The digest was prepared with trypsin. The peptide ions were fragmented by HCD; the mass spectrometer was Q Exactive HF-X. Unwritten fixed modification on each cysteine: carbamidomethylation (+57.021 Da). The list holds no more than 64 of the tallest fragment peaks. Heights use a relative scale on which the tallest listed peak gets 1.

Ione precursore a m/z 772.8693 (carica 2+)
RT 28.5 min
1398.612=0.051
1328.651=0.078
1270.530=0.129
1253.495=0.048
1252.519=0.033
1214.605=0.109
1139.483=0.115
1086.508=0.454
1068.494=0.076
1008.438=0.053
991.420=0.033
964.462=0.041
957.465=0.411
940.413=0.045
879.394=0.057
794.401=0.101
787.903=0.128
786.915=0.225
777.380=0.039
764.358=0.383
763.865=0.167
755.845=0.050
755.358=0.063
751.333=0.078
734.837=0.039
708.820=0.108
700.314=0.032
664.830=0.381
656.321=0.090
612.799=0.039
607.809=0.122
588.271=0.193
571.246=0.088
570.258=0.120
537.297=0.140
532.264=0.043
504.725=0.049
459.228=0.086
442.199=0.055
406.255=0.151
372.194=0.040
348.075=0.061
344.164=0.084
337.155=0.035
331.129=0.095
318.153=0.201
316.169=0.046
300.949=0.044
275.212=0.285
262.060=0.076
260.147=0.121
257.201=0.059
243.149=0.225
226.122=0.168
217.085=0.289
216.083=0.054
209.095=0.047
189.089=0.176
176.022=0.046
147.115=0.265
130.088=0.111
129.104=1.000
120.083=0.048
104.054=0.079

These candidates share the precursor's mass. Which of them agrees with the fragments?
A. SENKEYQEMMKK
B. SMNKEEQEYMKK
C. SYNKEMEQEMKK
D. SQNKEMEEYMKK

It is A, SENKEYQEMMKK. Count of matched b and y ions: 22 for A, 6 for B, 6 for C and 6 for D.

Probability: 0.99
Fragment annotation:
147.115 y1
275.212 y2
406.255 y3
537.297 y4
794.401 y6
957.465 y7
1086.508 y8
1214.605 y9
607.809 y9++
1328.651 y10
664.830 y10++
217.085 b2
331.129 b3
459.228 b4
588.271 b5
751.333 b6
879.394 b7
1008.438 b8
504.725 b8++
1139.483 b9
1270.530 b10
1398.612 b11
129.104 y1-H2O
130.088 y1-NH3
257.201 y2-H2O
777.380 y6-NH3
1068.494 y8-H2O
656.321 y10-NH3++
442.199 b4-NH3
570.258 b5-H2O
571.246 b5-NH3
991.420 b8-NH3
1252.519 b10-H2O
1253.495 b10-NH3
189.089 a2
763.865 p-H2O++
764.358 p-NH3++
243.149 int NK
260.147 int MK
372.194 int ENK
104.054 imm M